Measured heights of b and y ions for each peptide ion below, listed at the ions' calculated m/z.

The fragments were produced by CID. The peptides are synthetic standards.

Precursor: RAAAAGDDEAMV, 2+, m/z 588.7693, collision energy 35
228.15	3 b_2
249.13	86 y_2
299.18	23 b_3
307.16	2 b_7 2+
320.16	12 y_3
364.67	1 b_8 2+
370.22	34 b_4
429.19	26 b_9 2+
441.26	32 b_5
449.21	13 y_4
464.71	327 b_10 2+
498.28	17 b_6
530.23	999 b_11 2+
564.23	24 y_5
613.31	15 b_7
679.26	5 y_6
728.33	15 b_8
736.28	21 y_7
807.32	25 y_8
857.37	65 b_9
878.36	12 y_9
928.41	480 b_10
949.39	14 y_10
1020.43	9 y_11
1059.45	97 b_11

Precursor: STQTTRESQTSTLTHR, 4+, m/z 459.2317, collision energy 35
138.41	1 y_3 3+
156.59	2 y_2 2+
175.12	7 y_1
176.11	1 y_4 3+
189.09	55 b_2
207.12	8 y_3 2+
263.66	18 y_4 2+
272.48	2 y_7 3+
312.18	22 y_2
314.18	26 y_5 2+
315.17	3 y_8 3+
317.15	4 b_3
338.17	6 b_6 2+
344.18	5 y_9 3+
357.70	10 y_6 2+
402.70	14 b_7 2+
408.22	32 y_7 2+
413.23	104 y_3
418.19	9 b_4
439.23	28 y_11 3+
446.21	325 b_8 2+
472.25	5 y_8 2+
472.91	47 y_12 3+
506.59	255 y_13 3+
510.24	17 b_9 2+
515.77	13 y_9 2+
519.24	3 b_5
526.31	43 y_4
549.28	999 y_14 3+
553.94	5 b_15 3+
560.77	16 b_10 2+
580.29	39 y_10 2+
582.96	50 y_15 3+
604.28	4 b_11 2+
627.36	77 y_5
654.80	3 b_12 2+
658.34	2 y_11 2+
675.34	3 b_6
708.86	4 y_12 2+
711.35	1 b_13 2+
714.39	10 y_6
759.39	3 y_13 2+
761.87	1 b_14 2+
804.38	2 b_7
815.44	2 y_7
823.42	1 y_14 2+
830.40	1 b_15 2+
891.42	1 b_8
1019.48	1 b_9
1120.52	1 b_10

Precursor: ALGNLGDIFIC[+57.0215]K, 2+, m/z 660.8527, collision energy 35
185.13	1 b_2
242.15	21 b_3
307.14	196 y_2
356.19	60 b_4
398.21	7 y_6 2+
420.23	118 y_3
469.28	146 b_5
483.26	41 y_8 2+
526.30	120 b_6
540.28	29 y_9 2+
567.30	320 y_4
568.79	180 y_10 2+
625.33	131 y_11 2+
641.33	86 b_7
680.38	168 y_5
754.41	85 b_8
795.41	186 y_6
852.43	999 y_7
901.48	61 b_9
965.51	197 y_8
1014.56	87 b_10
1079.56	72 y_9
1136.58	283 y_10
1174.59	53 b_11